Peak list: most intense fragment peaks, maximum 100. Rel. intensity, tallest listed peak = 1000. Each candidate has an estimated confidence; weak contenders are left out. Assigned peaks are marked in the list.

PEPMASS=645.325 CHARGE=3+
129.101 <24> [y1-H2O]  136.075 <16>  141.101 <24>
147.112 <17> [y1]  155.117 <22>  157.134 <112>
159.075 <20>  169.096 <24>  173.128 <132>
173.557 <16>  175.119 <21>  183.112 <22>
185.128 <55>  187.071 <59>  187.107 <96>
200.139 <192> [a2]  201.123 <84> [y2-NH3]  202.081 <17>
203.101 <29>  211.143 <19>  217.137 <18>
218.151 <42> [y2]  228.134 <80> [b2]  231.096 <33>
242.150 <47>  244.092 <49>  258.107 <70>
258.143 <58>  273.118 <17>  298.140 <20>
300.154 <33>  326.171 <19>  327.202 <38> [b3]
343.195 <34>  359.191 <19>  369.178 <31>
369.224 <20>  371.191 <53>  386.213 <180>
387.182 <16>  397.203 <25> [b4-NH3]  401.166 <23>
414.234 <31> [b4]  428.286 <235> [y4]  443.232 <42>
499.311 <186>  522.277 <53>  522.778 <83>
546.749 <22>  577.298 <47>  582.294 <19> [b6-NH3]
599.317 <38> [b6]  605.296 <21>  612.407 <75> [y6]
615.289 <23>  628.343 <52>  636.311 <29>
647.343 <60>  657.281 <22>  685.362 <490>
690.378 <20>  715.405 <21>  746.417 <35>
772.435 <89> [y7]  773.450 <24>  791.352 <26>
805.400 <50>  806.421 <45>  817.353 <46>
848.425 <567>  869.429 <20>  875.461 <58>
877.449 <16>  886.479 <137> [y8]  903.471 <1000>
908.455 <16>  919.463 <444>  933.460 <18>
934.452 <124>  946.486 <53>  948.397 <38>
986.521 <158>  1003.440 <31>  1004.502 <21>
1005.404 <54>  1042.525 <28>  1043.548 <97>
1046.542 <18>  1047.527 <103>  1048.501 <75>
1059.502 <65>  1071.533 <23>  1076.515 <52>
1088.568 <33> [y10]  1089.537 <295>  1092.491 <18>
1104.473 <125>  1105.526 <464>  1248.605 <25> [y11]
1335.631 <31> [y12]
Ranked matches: {"NIVSNASC[Carbamidomethyl]TTNC[Carbamidomethyl]LAPLAK": "fairly confident, 90%"}
Modifications: carbamidomethylation on C8 and carbamidomethylation on C12; Formula: C79H136N24O28S2; Share of listed intensity explained: 15%; Measured neutral mass: 1932.953 Da; Termini: one end was not made by the enzyme

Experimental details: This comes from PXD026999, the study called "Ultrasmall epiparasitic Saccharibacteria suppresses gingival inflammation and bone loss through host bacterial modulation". The sample is from Schaalia odontolytica. Sample conditions: material: cell wall; medium: brain heart infusion (BHI) broth; time: 24 h growth; extract: mutanolysin-released cell wall proteins. The protease here was trypsin. Instrument of acquisition: Orbitrap Fusion.